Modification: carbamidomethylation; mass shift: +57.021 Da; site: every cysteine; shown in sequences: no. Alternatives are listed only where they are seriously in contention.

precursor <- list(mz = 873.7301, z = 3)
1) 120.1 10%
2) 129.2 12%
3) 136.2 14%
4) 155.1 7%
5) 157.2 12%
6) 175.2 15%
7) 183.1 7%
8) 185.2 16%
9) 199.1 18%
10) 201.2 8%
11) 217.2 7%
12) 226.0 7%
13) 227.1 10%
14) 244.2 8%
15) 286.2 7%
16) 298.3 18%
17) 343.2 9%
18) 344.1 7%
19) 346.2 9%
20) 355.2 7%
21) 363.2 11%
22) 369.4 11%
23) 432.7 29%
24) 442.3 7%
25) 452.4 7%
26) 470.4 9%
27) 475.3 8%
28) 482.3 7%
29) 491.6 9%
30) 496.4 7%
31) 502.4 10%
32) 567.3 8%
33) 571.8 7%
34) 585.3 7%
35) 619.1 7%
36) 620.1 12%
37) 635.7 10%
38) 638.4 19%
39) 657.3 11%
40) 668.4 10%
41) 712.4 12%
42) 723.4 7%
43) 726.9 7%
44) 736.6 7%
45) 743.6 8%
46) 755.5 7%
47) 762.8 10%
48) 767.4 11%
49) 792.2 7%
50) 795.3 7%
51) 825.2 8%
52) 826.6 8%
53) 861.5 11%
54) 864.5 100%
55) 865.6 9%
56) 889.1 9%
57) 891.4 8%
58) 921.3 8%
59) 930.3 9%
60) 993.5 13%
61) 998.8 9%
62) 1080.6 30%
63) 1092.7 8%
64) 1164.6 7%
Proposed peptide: AILASES[Phospho]SIETEDLSEPEFQSTR
Est. probability: 35%
Lower-ranked matches: AILASESS[Phospho]IETEDLSEPEFQSTR [30%]; AILASESSIET[Phospho]EDLSEPEFQSTR [20%]; AILAS[Phospho]ESSIETEDLSEPEFQSTR [10%]
Same sequence; the site is what is uncertain.
Taxon: Homo sapiens; Neutral mass: 2618.168 Da
Assignments for the first candidate:
1) 120.1 10% "imm. F"
2) 129.2 12% "?"
3) 136.2 14% "?"
4) 155.1 7% "?"
5) 157.2 12% "a2 or y1-18"
6) 175.2 15% "y1"
7) 183.1 7% "?"
8) 185.2 16% "b2"
9) 199.1 18% "?"
10) 201.2 8% "?"
11) 217.2 7% "?"
12) 226.0 7% "?"
13) 227.1 10% "?"
14) 244.2 8% "?"
15) 286.2 7% "?"
16) 298.3 18% "b3"
17) 343.2 9% "?"
18) 344.1 7% "?"
19) 346.2 9% "y3-17"
20) 355.2 7% "?"
21) 363.2 11% "y3"
22) 369.4 11% "b4"
23) 432.7 29% "y7^2+"
24) 442.3 7% "?"
25) 452.4 7% "?"
26) 470.4 9% "?"
27) 475.3 8% "?"
28) 482.3 7% "?"
29) 491.6 9% "?"
30) 496.4 7% "?"
31) 502.4 10% "?"
32) 567.3 8% "b6-18"
33) 571.8 7% "?"
34) 585.3 7% "b6"
35) 619.1 7% "?"
36) 620.1 12% "?"
37) 635.7 10% "?"
38) 638.4 19% "y5"
39) 657.3 11% "?"
40) 668.4 10% "?"
41) 712.4 12% "?"
42) 723.4 7% "?"
43) 726.9 7% "?"
44) 736.6 7% "?"
45) 743.6 8% "?"
46) 755.5 7% "?"
47) 762.8 10% "?"
48) 767.4 11% "y6"
49) 792.2 7% "?"
50) 795.3 7% "?"
51) 825.2 8% "?"
52) 826.6 8% "?"
53) 861.5 11% "?"
54) 864.5 100% "y7"
55) 865.6 9% "y7 M+1"
56) 889.1 9% "?"
57) 891.4 8% "?"
58) 921.3 8% "?"
59) 930.3 9% "?"
60) 993.5 13% "y8"
61) 998.8 9% "?"
62) 1080.6 30% "y9"
63) 1092.7 8% "?"
64) 1164.6 7% "b11-18"

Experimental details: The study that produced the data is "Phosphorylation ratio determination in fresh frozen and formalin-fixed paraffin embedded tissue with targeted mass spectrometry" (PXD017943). The specimen is from Homo sapiens. Conditions of this sample: material: fresh frozen brain tissue; clinical group: glioblastoma multiforme. Analysis was carried out on Orbitrap Fusion Lumos. Fragment masses are of low resolution, good to about 0.5 m/z.